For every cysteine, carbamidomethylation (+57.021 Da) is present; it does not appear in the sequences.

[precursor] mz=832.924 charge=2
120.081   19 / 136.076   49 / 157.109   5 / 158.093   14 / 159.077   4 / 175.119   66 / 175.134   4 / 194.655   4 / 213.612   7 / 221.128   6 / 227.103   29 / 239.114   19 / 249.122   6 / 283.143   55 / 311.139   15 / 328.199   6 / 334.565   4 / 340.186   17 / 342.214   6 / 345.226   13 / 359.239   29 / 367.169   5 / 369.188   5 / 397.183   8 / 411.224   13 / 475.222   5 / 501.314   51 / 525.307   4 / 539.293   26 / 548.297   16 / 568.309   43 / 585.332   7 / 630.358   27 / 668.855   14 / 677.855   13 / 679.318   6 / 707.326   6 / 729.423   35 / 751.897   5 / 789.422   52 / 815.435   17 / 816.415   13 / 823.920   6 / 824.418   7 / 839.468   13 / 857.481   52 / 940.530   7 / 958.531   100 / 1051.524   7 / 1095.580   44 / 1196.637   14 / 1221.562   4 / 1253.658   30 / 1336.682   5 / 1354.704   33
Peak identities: 175.12 y1; 345.23 y3; 501.31 y5; 630.36 y6; 729.42 y7; 857.48 y8; 958.53 y9; 1095.58 y10; 548.30 y10++; 1196.64 y11; 1253.66 y12; 1354.70 y13; 677.86 y13++; 311.14 b2; 1221.56 b11; 157.11 y1-H2O; 158.09 y1-NH3; 328.20 y3-NH3; 839.47 y8-H2O; 940.53 y9-H2O; 539.29 y10-H2O++; 1336.68 y13-H2O; 668.86 y13-H2O++; 283.14 a2; 823.92 precursor-H2O++; 824.42 precursor-NH3++; 159.08 internal TG; 221.13 internal FT-CO; 239.11 internal TH; 249.12 internal FT; 367.17 internal HTQ; 397.18 internal TGTH; 120.08 F immonium; 136.08 Y immonium
Call: YFTGTHTQVEGVGLR (99%)
Modified residues: none; Formula: C74H113N21O23; Matched intensity: 74%; Bonds covered: 12 of 14

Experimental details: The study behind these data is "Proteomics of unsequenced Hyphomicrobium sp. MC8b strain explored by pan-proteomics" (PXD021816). The sample was sourced from Hyphomicrobium sp. MC8b. Sample conditions: strain: MC8b; material: cells; medium: mineral minimal medium; time: exponential phase; genome: PRJEB40967. Peptides were generated by digestion with trypsin. The peptides were measured on Q Exactive HF.